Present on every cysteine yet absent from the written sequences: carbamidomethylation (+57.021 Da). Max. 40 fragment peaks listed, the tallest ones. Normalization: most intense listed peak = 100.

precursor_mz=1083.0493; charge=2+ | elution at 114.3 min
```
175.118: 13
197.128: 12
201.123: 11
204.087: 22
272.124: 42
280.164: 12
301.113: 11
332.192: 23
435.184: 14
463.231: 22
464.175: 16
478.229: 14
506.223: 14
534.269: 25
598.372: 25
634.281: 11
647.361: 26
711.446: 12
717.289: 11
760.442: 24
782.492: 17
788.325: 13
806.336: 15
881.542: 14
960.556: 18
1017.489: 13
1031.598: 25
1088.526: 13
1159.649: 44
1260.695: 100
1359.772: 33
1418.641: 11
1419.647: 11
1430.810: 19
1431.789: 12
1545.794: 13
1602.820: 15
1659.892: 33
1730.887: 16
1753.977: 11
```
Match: DGVYAGGDAVTGAATVILAMGAGK
Certainty: near certain
Calculated mass: 2164.0834 Da | Explained intensity: 71%
What each peak is: y4 (332.192); y5 (463.231); y6 (534.269); y7 (647.361); y8 (760.442); y10 (960.556); y11 (1031.598); y13 (1159.649); y14 (1260.695); y15 (1359.772); y16 (1430.810); y18 (1602.820); y19 (1659.892); y20 (1730.887); b3 (272.124); b4 (435.184); b5 (506.223); b9 (806.336); b8-18 (717.289); b9-18 (788.325); a5 (478.229); VT internal (201.123); AGGD internal (301.113)

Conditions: Digested with trypsin.